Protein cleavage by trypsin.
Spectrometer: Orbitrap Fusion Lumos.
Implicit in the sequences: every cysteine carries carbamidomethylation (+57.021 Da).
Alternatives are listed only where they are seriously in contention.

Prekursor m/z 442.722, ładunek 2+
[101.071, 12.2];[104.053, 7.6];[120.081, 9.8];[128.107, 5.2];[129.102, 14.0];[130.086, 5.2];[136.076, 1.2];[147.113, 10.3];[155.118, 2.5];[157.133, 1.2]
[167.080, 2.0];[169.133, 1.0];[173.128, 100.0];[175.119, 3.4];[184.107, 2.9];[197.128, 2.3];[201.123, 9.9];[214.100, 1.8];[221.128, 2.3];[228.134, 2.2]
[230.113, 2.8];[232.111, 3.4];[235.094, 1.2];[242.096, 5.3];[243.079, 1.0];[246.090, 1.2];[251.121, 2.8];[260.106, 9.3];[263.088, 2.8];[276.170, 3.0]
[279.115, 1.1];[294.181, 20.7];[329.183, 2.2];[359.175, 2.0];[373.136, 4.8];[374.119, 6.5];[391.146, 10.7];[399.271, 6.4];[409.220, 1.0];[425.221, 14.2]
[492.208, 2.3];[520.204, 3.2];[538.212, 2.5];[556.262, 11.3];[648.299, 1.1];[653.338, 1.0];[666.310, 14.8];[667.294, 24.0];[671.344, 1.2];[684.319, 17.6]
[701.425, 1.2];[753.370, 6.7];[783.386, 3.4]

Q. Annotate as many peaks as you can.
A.
- 101.07: immonium Q
- 104.05: immonium M
- 120.08: immonium F
- 129.10: y1-18
- 130.09: y1-17
- 147.11: y1
- 173.13: a2
- 201.12: b2
- 228.13: int. VQ
- 232.11: int. QM-28
- 235.09: int. MM-28
- 251.12: int. MF-28
- 260.11: int. QM
- 263.09: int. MM
- 276.17: y2-18
- 279.12: int. MF
- 294.18: y2
- 329.18: b3
- 359.18: int. VQM
- 391.15: int. QMM
- 425.22: y3
- 538.21: int. QMMF
- 556.26: y4
- 667.29: y5-17
- 684.32: y5
- 783.39: y6

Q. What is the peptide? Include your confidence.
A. TVQMMFK
Confidence in the match: confident

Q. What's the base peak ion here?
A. m/z 173.128 is labelled a2, which refers to the first 2 residues (TV), charge 1+, minus CO.

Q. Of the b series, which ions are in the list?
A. b2 and b3.

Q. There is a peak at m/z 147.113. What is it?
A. m/z 147.113 corresponds to y1, i.e. the last residue (K), charge 1+.

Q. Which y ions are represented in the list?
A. y1, y2, y3, y4, y5 and y6.